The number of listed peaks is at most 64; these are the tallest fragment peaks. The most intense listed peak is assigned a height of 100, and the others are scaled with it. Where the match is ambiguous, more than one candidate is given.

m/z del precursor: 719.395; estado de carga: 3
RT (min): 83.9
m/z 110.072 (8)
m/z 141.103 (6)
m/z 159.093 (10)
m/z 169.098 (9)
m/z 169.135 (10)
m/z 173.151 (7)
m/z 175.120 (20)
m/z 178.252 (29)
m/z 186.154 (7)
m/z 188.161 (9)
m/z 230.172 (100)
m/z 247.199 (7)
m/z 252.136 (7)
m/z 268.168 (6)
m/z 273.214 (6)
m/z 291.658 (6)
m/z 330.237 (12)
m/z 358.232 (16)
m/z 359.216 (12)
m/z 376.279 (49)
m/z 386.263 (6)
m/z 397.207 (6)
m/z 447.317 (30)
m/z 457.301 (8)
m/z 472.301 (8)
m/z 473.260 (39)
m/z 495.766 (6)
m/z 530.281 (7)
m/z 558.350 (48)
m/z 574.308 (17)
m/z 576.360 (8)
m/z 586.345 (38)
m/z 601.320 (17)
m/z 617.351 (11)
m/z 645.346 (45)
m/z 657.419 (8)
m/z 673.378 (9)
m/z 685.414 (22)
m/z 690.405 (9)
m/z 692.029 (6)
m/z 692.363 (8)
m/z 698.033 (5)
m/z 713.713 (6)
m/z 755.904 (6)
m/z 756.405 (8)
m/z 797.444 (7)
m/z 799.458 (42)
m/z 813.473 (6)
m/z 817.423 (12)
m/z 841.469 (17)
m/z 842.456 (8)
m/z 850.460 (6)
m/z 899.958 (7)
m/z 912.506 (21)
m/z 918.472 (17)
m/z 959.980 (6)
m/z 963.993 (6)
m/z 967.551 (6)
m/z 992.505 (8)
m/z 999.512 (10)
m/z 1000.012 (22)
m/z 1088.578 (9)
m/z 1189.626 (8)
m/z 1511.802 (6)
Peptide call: (tmt)-ELNVNPATGLTSQEVQAR [99%]
Intensity explained: 38%
From protein: P-type Ca(2+) transporter (Dhaf_2380, B8FTH5)
Species: Desulfitobacterium hafniense
Neutral mass: 2155.163 Da
Order taken from the database: P6-A7, G9-L10, S12-A17
Annotated peaks:
m/z 110.072 (8) "?"
m/z 141.103 (6) "?"
m/z 159.093 (10) "?"
m/z 169.098 (9) "?"
m/z 169.135 (10) "?"
m/z 173.151 (7) "?"
m/z 175.120 (20) "y1"
m/z 178.252 (29) "?"
m/z 186.154 (7) "?"
m/z 188.161 (9) "?"
m/z 230.172 (100) "intact tag"
m/z 247.199 (7) "?"
m/z 252.136 (7) "?"
m/z 268.168 (6) "?"
m/z 273.214 (6) "?"
m/z 291.658 (6) "?"
m/z 330.237 (12) "?"
m/z 358.232 (16) "?"
m/z 359.216 (12) "b1"
m/z 376.279 (49) "?"
m/z 386.263 (6) "?"
m/z 397.207 (6) "?"
m/z 447.317 (30) "?"
m/z 457.301 (8) "?"
m/z 472.301 (8) "b2"
m/z 473.260 (39) "?"
m/z 495.766 (6) "?"
m/z 530.281 (7) "?"
m/z 558.350 (48) "a3"
m/z 574.308 (17) "?"
m/z 576.360 (8) "?"
m/z 586.345 (38) "b3"
m/z 601.320 (17) "?"
m/z 617.351 (11) "?"
m/z 645.346 (45) "?"
m/z 657.419 (8) "a4"
m/z 673.378 (9) "?"
m/z 685.414 (22) "b4"
m/z 690.405 (9) "?"
m/z 692.029 (6) "?"
m/z 692.363 (8) "?"
m/z 698.033 (5) "?"
m/z 713.713 (6) "parent-NH3+++"
m/z 755.904 (6) "?"
m/z 756.405 (8) "?"
m/z 797.444 (7) "?"
m/z 799.458 (42) "b5"
m/z 813.473 (6) "?"
m/z 817.423 (12) "y7"
m/z 841.469 (17) "?"
m/z 842.456 (8) "?"
m/z 850.460 (6) "?"
m/z 899.958 (7) "?"
m/z 912.506 (21) "?"
m/z 918.472 (17) "y8"
m/z 959.980 (6) "?"
m/z 963.993 (6) "?"
m/z 967.551 (6) "b7"
m/z 992.505 (8) "?"
m/z 999.512 (10) "?"
m/z 1000.012 (22) "?"
m/z 1088.578 (9) "y10"
m/z 1189.626 (8) "y11"
m/z 1511.802 (6) "?"

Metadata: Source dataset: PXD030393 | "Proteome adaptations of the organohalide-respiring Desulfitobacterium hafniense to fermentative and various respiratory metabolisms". This one is from Desulfitobacterium hafniense DCB-2. Recorded for this sample: strain: DCB-2; material: cells; extract: OFF-Gel peptide fraction; fraction: 02. Digestion: trypsin. Peptides were fragmented with HCD and the spectra were recorded on Orbitrap Fusion Lumos.